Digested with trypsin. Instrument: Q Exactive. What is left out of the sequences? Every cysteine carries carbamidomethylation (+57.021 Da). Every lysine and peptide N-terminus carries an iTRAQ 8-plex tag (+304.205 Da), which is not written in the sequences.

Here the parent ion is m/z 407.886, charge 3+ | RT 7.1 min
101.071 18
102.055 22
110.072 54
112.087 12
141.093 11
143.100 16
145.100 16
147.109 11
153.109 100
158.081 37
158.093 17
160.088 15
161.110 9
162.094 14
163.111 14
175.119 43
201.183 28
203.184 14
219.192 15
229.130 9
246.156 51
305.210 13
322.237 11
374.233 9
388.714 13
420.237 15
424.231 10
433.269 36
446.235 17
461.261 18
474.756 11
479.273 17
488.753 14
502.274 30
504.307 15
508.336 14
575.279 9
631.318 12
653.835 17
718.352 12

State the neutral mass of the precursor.
1220.636 Da [(m/z − 1.00728) × 3].

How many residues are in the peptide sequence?
The peptide has 8 residues.

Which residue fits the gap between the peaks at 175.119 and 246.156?
A gap of 71.037 fits alanine (A), residue mass 71.037.

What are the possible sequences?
{"DRAEAEAR": "99%"}

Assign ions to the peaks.
246.156 -> y2 | 175.119 -> y1 | 102.055 -> immonium E | 446.235 -> y4 | 158.093 -> y1-NH3 | 420.237 -> b1 | 488.753 -> b6^2 | 305.210 -> tag ion | 388.714 -> b4^2 | 112.087 -> immonium R-NH3 | 424.231 -> b5^2 | 229.130 -> y2-NH3 | 575.279 -> y5

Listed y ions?
y1, y2, y4 and y5.